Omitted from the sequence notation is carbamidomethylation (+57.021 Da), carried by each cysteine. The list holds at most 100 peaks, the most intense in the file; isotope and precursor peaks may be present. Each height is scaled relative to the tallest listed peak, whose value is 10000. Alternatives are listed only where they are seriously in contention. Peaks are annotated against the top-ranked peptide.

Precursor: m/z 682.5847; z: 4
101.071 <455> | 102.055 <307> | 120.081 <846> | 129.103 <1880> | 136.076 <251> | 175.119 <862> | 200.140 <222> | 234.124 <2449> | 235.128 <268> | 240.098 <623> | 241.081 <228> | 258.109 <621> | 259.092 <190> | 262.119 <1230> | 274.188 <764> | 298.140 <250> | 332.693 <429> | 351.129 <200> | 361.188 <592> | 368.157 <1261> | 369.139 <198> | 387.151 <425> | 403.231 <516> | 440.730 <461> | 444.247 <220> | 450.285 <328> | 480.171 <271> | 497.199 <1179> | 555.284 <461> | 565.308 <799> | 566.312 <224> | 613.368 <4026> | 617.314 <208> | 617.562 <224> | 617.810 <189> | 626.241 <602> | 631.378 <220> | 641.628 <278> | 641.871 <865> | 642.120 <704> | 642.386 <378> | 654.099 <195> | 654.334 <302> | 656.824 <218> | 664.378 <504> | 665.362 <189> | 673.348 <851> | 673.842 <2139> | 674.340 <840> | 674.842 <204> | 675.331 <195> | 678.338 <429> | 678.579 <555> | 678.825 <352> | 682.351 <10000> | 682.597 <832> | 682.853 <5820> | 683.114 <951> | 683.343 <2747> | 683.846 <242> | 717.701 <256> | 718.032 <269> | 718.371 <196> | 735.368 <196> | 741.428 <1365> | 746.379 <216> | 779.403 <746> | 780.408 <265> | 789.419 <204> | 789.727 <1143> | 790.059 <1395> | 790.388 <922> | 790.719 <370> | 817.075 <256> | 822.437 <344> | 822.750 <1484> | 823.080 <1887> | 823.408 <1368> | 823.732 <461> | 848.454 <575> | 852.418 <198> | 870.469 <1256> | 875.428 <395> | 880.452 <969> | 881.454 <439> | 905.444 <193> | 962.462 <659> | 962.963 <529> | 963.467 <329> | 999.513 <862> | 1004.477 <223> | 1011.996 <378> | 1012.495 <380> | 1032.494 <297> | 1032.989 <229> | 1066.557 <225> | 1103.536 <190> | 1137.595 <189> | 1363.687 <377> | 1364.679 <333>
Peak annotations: 175.119 y1, 450.285 y3, 565.308 y4, 664.378 y5, 332.693 y5²⁺, 779.403 y6, 880.452 y7, 440.730 y7²⁺, 1066.557 y9, 1137.595 y10, 1363.687 y12, 962.462 y17²⁺, 1011.996 y18²⁺, 717.701 y19³⁺, 789.727 y21³⁺, 822.750 y22³⁺, 617.314 y22⁴⁺, 262.119 b2, 361.188 b3, 1032.494 b19²⁺, 673.348 y12-H2O²⁺, 673.842 y12-NH3²⁺, 234.124 a2, 678.338 parent-NH3⁴⁺, 200.140 int(AK), 298.140 int(PEA), 444.247 int(VSEK), 102.055 imm(E), 120.081 imm(F), 235.128 a2 13C, 566.312 y4 13C, 617.562 y22⁴⁺ 13C, 617.810 y22⁴⁺ 13C2, 674.340 y12-NH3²⁺ 13C, 674.842 y12-NH3²⁺ 13C2, 718.032 y19³⁺ 13C, 718.371 y19³⁺ 13C2, 780.408 y6 13C, 790.059 y21³⁺ 13C, 790.388 y21³⁺ 13C2, 790.719 y21³⁺ 13C3, 823.080 y22³⁺ 13C, 823.408 y22³⁺ 13C2, 881.454 y7 13C, 962.963 y17²⁺ 13C, 963.467 y17²⁺ 13C2, 1012.495 y18²⁺ 13C, 1032.989 b19²⁺ 13C, 1364.679 y12 13C
Match: NFVSEKVN[Deamidated]DMAKPEASVTDVDFKR
Conf.: 99%
PTMs: deamidation on N8; Calculated mass: 2726.3221 Da; Mass error: -4.6 ppm; Bonds covered: 14 of 23; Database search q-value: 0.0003; Measured neutral mass: 2726.310 Da

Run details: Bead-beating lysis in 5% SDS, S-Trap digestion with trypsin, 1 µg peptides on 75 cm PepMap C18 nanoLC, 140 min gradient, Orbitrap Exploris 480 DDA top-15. The sample: material: tempeh; extract: SDS lysate, S-Trap tryptic peptides. Protease used: trypsin. Instrument = Orbitrap Exploris 480; fragmentation = HCD.